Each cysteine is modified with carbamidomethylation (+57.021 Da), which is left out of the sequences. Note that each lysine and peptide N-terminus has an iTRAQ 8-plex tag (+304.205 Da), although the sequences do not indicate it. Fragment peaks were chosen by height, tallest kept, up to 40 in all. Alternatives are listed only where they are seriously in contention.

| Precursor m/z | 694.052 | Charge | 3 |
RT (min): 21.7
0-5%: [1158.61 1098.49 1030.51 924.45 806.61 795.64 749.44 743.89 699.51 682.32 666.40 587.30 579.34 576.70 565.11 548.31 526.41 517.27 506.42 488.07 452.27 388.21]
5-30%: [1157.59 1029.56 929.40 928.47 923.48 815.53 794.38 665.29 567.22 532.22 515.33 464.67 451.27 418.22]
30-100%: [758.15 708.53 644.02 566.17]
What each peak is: 451.27 is y1, 566.17 is y2, 665.29 is y3, 794.38 is y4, 923.48 is y5, 526.41 is y6++, 576.70 is y7++, 418.22 is b1, 532.22 is b2, 928.47 is b6, 464.67 is b6++, 1029.56 is b7, 1157.59 is b8, 579.34 is b8++, 644.02 is b9++, 708.53 is b10++, 758.15 is b11++, 548.31 is y2-H2O, 517.27 is y6-H2O++, 506.42 is b7-H2O++, 515.33 is b7++ or b2-NH3, 815.53 is b12++ or b5, 452.27 is y1 isotope, 567.22 is y2 isotope, 666.40 is y3 isotope, 924.45 is y5 isotope, 929.40 is b6 isotope, 1030.51 is b7 isotope, 1158.61 is b8 isotope
Proposed peptide: LNPEGLTQEEVDK, 0.99
PTMs: only the fixed ones | Monoisotopic mass: 2079.1309 Da | Explained intensity: 92% | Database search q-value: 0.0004 | From protein: Phosphatidylinositol transfer protein SFH5 (SFH5, P47008) | Organism: Saccharomyces cerevisiae | Measured neutral mass: 2079.134 Da

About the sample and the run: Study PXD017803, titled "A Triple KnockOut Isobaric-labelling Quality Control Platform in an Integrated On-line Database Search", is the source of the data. Sample source (organism): Saccharomyces cerevisiae. Protein digestion was performed with trypsin. Precursor fragmentation: CID. Expect fragment mass errors of up to 0.5 m/z.